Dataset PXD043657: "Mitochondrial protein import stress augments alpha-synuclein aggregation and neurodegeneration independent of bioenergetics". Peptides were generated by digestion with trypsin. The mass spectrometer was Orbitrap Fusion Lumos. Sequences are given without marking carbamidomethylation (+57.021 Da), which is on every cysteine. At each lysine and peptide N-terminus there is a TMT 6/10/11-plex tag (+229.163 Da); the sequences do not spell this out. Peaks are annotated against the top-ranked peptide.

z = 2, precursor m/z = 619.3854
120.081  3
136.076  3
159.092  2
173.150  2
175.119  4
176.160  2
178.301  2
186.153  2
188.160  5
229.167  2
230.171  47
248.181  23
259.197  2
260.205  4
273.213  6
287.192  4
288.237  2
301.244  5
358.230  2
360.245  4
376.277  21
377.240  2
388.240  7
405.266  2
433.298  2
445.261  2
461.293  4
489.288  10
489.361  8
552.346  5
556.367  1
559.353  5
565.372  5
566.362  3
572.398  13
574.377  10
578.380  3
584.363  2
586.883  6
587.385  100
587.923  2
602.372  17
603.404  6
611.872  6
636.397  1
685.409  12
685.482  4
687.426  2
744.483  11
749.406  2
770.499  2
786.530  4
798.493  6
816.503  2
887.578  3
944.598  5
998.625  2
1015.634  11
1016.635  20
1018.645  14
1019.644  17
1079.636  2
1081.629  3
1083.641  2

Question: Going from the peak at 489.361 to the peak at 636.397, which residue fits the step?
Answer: For a gap of 147.036, the match is methionine (M) with oxidation, with residue mass 147.035.

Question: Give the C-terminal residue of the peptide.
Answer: Lysine, written K.

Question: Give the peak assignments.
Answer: 587.39 = prec-CH4SO²⁺, 230.17 = tag ion, 376.28 = y1, 602.37 = b4, 572.40 = y3-CH4SO, 685.41 = b5-CH4SO, 489.29 = b3, 574.38 = a4, 489.36 = y2, 388.24 = b2, 798.49 = b6-CH4SO, 786.53 = y5-CH4SO, 287.19 = b1, 360.25 = a2, 685.48 = y4-CH4SO, 461.29 = a3, 887.58 = y6-CH4SO, 584.36 = b4-H2O, 749.41 = b5, 259.20 = a1, 636.40 = y3

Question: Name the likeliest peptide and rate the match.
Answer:
1. GTTLM[Oxidation]IK | 0.99

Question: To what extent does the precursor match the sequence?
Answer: Compared with the calculated m/z (619.3831), the error amounts to +3.6 ppm.

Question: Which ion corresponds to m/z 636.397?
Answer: The peak at m/z 636.397 belongs to y3, i.e. the last 3 residues (MIK), charge 1+.